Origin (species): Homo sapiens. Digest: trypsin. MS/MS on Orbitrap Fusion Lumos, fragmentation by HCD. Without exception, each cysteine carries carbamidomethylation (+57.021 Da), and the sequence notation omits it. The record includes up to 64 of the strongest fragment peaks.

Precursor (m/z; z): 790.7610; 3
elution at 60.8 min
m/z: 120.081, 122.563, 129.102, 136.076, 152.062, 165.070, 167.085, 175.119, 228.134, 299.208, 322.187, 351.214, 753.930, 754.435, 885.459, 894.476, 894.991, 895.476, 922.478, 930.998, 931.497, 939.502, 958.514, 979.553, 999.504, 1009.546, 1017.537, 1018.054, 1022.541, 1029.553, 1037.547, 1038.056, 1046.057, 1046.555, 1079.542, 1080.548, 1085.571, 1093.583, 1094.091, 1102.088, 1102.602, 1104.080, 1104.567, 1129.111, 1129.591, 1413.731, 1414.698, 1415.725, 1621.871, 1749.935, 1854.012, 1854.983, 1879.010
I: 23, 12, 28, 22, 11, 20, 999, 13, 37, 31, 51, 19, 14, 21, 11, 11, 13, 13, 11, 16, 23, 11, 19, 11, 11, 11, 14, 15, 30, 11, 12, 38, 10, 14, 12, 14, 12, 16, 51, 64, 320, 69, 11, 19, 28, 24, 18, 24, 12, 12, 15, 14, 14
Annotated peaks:
- 1093.583: y19^2
- 1129.111: y20^2 +A
- 1102.602: b10
- 1415.725: b13 +QAN
- 999.504: b18^2
- 129.102: y1-18
- 1085.571: b10-17
- 1104.080: b20-17^2
- 120.081: immonium F
Call: IAGLCNRAVFQANQEN(+0.98)LPILK
Estimated confidence: 0.20
Alternatives: IAGLCNRAVFQANQ(+0.98)ENLPILK (0.15); IAGLCNRAVFQAN(+0.98)QENLPILK (0.05); IAGLCNRAVFQ(+0.98)ANQENLPILK (0.05); none of these (0.55)
Same sequence; the site is what is uncertain.
Measured neutral mass: 2369.261 Da